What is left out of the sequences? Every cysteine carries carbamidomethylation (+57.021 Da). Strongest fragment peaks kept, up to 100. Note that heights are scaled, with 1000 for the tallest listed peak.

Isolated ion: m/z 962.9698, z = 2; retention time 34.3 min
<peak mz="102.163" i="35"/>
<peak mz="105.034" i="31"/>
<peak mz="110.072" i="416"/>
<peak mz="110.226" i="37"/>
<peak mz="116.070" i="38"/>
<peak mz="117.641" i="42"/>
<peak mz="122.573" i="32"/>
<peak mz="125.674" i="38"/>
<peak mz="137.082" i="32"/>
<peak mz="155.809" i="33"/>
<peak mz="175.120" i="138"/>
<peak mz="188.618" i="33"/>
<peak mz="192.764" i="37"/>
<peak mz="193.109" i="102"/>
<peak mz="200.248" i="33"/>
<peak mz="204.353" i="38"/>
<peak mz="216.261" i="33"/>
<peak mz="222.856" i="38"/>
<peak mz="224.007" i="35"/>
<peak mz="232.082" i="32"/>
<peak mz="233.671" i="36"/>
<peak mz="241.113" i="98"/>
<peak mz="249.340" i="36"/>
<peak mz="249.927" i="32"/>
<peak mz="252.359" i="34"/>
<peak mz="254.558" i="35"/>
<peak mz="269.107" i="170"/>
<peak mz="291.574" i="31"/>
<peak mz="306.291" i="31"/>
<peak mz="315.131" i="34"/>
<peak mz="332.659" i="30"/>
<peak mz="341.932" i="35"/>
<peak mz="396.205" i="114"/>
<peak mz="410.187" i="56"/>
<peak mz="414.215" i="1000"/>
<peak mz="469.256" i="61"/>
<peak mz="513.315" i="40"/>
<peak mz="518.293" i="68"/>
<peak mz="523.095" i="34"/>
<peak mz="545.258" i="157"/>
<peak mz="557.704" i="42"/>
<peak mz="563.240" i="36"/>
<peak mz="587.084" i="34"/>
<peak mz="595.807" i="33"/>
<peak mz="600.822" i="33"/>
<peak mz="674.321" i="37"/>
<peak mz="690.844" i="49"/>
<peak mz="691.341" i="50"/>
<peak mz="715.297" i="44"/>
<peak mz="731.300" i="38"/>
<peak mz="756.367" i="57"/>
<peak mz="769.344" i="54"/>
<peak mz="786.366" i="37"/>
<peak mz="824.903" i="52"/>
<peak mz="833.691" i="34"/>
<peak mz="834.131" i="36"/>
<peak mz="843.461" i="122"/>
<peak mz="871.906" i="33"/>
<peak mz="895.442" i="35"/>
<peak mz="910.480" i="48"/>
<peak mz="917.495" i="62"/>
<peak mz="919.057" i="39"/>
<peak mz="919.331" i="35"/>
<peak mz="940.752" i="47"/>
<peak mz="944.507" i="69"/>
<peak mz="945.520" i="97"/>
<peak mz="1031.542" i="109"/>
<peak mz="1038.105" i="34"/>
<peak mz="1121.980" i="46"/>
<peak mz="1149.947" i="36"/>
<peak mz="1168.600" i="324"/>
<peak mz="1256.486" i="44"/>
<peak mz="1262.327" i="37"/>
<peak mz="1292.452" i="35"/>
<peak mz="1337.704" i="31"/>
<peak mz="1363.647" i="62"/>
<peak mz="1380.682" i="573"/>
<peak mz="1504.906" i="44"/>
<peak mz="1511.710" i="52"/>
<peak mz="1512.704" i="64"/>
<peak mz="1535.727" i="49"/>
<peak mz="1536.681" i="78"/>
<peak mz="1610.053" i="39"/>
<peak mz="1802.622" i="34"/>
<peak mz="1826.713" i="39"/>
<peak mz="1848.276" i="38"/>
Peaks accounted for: y1 (175.12), y4 (518.29), y7 (843.46), y8 (944.51), y9 (1031.54), y10 (1168.60), y12 (1380.68), y12++ (690.84), y13 (1511.71), y13++ (756.37), y14++ (824.90), b3 (414.22), b4 (545.26), b13 (1536.68), y12-NH3 (1363.65), b3-H2O (396.21), int. HM-CO (241.11), int. HM (269.11), imm. H (110.07), y12++ isotope (691.34), y13 isotope (1512.70)
Top candidate: YLHMPDHSTPVEETLR
Assignment confidence: almost certain
Modified residues: none
Calculated monoisotopic mass: 1923.9149 Da
Precursor error: +5.3 ppm
Intensity explained: 60%
Bonds covered: 10 of 15
Organism: Homo sapiens
Measured neutral mass: 1923.925 Da

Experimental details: The sample was sourced from Homo sapiens. Experimental condition: clinical group: histologically normal; time: adult; material: liver; extract: basic reversed-phase peptide fractionation; method: basic reversed-phase fractionation, LTQ Orbitrap Velos; fraction: 05. Fragmentation used: HCD.